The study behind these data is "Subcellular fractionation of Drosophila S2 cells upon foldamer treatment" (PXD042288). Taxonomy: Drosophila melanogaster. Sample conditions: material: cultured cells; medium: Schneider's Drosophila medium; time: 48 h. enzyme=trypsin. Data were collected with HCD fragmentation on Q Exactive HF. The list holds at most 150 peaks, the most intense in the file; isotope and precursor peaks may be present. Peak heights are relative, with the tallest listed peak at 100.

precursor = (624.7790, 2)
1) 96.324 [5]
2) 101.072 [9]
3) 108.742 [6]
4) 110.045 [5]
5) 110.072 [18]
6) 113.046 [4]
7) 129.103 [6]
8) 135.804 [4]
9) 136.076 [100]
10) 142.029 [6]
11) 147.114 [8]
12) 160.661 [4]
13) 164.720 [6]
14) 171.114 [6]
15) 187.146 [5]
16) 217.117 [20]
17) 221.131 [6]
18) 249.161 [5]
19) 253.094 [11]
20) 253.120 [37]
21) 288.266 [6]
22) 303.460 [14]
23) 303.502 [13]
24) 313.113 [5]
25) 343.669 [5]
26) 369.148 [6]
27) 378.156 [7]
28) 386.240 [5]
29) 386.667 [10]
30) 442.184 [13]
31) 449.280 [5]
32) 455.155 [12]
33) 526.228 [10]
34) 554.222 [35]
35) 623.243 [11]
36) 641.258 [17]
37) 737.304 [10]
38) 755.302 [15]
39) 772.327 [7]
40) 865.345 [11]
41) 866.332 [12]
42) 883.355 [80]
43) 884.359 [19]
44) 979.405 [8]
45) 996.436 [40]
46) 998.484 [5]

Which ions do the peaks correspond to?
253.12 is y2 +YA | 253.09 is b2 +DH | 455.16 is b4 +SD | 554.22 is b5 +V | 641.26 is b6 +S | 755.30 is b7 +N | 378.16 is b7^2 | 883.36 is b8 +Q | 442.18 is b8^2 | 996.44 is b9 +L | 737.30 is b7-H2O | 369.15 is b7-H2O^2 | 865.35 is b8-H2O | 866.33 is b8-NH3 | 979.41 is b9-NH3 | 526.23 is a5 | 101.07 is imm(Q) | 110.07 is imm(H) | 136.08 is imm(Y) | 884.36 is b8 13C

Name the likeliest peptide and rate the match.
DHSDVSNQLYA
Confidence: almost certain

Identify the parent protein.
V-type proton ATPase subunit B (Vha55, P31409), residues 394 to 404.

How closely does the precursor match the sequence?
That is an error of +1.3 ppm, since the calculated m/z is 624.7782.

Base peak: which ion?
The ion imm(Y) gives the peak at m/z 136.076; it corresponds to the immonium ion of tyrosine.